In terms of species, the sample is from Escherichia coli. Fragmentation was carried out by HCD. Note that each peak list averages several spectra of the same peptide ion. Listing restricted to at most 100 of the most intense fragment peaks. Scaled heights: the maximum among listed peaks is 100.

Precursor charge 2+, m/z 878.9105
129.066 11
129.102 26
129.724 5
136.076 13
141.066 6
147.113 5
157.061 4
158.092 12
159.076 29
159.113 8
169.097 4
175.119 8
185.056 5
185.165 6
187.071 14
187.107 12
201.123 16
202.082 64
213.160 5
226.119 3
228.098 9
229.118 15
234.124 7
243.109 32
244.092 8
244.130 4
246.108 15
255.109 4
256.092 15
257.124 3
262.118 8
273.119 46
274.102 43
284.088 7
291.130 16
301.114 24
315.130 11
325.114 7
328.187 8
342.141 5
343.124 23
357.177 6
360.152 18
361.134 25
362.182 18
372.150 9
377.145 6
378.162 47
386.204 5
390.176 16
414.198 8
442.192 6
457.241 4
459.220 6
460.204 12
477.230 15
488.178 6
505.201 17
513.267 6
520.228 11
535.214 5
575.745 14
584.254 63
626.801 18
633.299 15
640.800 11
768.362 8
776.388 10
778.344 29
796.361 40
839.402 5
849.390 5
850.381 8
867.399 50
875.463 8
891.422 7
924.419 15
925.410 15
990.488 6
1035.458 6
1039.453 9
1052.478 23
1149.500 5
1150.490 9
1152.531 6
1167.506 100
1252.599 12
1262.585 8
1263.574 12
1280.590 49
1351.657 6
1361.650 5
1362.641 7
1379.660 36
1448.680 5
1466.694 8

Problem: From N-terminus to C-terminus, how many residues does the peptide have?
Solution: Length: 17 residues.

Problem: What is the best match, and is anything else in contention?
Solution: GANFDKYAGQDIVSNAS
Conf.: confident

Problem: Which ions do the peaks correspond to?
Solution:
129.07: b2
136.08: immonium Y
159.08: y2-18
159.11: internal VS-28
169.10: internal VS-18
185.17: internal IV-28
187.11: internal VS
201.12: internal DI-28
202.08: internal SN
213.16: internal IV
229.12: internal DI
234.12: internal NF-28
243.11: b3
244.09: internal QD
244.13: internal DK
257.12: internal AGQ
262.12: internal NF
273.12: y3-18
274.10: y3-17
291.13: y3
301.11: internal GQD
328.19: internal DIV
357.18: internal QDI
360.15: y4-18
361.13: y4-17
362.18: a4
372.15: internal AGQD
377.15: internal NFD
378.16: y4
390.18: b4
414.20: internal GQDI
459.22: y5-18
460.20: y5-17
477.23: y5
488.18: b5-17
505.20: b5
575.75: b11-17(2+)
584.25: b11(2+)
633.30: b6
640.80: b12(2+)
768.36: a7
778.34: b7-18
796.36: b7
839.40: a8
849.39: b8-18
867.40: b8
924.42: b9
925.41: b9 iso1
1035.46: b10-17
1052.48: b10
1149.50: b11-18
1167.51: b11
1252.60: a12
1262.59: b12-18
1263.57: b12-17
1280.59: b12
1351.66: a13
1361.65: b13-18
1362.64: b13-17
1379.66: b13
1448.68: b14-18
1466.69: b14

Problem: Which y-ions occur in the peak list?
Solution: y3, y4 and y5.